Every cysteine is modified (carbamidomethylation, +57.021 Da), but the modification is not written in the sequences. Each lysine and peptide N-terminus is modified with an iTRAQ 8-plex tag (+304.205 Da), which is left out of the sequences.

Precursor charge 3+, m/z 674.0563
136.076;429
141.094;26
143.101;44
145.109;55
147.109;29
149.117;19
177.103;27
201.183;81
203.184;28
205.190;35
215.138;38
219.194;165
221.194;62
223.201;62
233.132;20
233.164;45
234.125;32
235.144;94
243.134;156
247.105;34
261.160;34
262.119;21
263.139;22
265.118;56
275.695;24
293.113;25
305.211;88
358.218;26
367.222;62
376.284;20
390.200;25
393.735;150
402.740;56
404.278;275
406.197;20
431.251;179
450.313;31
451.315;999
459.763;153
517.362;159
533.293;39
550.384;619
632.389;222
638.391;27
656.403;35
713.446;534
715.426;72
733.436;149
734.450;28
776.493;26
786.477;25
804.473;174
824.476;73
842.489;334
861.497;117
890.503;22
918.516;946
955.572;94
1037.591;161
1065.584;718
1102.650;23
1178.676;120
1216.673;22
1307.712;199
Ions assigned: 451.315 (y1 +K), 550.384 (y2 +V), 275.695 (y2++), 713.446 (y3 +Y), 842.489 (y4 +E), 955.572 (y5 +L), 1102.650 (y6 +F), 1216.673 (y8 +GG), 404.278 (b1 +V), 517.362 (b2 +L), 632.389 (b3 +D), 733.436 (b4 +T), 804.473 (b5 +A), 861.497 (b6 +G), 918.516 (b7 +G), 1065.584 (b8 +F), 1178.676 (b9 +L), 1307.712 (b10 +E), 824.476 (y4-H2O), 715.426 (b4-H2O), 376.284 (a1), 1037.591 (a8), 215.138 (int LE-CO), 233.164 (int FL-CO), 235.144 (int YV-CO), 243.134 (int LE), 261.160 (int FL), 262.119 (int GGF), 263.139 (int YV), 265.118 (int EY-CO), 293.113 (int EY), 390.200 (int FLE), 406.197 (int LEY), 136.076 (Y immonium), 305.211 (cleaved tag)
Top candidate: VLDTAGGFLEYVK
Reliability: near certain
Modifications: only the fixed ones
Elemental formula: C80[13C]14H150N20[15N]2O26
Mass error: -1.5 ppm
Intensity explained: 82%
Backbone bonds with an ion: 12 of 12
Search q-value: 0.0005
From protein: Uncharacterized protein (PHATRDRAFT_46084, B7G003)
Neutral mass: 2019.147 Da
Stretches of unproven order: none

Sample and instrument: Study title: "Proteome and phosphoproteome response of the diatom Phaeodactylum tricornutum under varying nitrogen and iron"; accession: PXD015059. This sample is of Phaeodactylum tricornutum origin. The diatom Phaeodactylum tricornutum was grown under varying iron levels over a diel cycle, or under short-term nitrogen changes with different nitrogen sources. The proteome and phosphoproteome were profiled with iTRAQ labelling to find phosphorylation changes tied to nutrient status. The sample: material: cells. The peptides result from digestion with trypsin. The instrument in this experiment was LTQ Orbitrap Velos.